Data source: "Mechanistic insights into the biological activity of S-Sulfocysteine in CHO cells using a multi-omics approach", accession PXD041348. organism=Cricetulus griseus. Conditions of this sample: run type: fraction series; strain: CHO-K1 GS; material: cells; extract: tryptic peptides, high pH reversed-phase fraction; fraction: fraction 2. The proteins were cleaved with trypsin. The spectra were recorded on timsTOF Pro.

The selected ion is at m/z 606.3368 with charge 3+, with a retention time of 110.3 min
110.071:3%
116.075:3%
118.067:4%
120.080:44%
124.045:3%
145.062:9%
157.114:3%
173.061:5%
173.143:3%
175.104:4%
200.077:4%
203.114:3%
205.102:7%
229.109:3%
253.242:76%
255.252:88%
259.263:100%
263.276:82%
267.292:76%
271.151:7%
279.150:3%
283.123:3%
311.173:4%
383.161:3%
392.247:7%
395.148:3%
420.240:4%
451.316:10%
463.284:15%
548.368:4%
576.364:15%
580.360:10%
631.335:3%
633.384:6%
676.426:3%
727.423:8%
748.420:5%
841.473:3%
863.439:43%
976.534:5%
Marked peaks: immonium F = 120.080, b1 = 392.247, y1 = 451.316, b2 = 463.284, a3 = 548.368, b3 = 576.364, y2 = 580.360, b4 = 633.384, y3 = 727.423, b5 = 748.420, y4 = 841.473, b6 = 863.439, b7 = 976.534
Peptide: [+304.2071]-SALGDDINFEK[+304.2071] (almost certain)
Modifications: a TMTpro tag on the N-terminus and a TMTpro tag on K11; Chemical formula: C68[13C]14H131N15[15N]4O26; Calculated mass: 1815.9864 Da; Bond coverage: 10 of 10; From protein: Serum response factor-binding protein 1 (Srfbp1, A0A3L7I6E9); Species: Cricetulus griseus; Measured neutral mass: 1815.989 Da; Order not shown by the fragments: none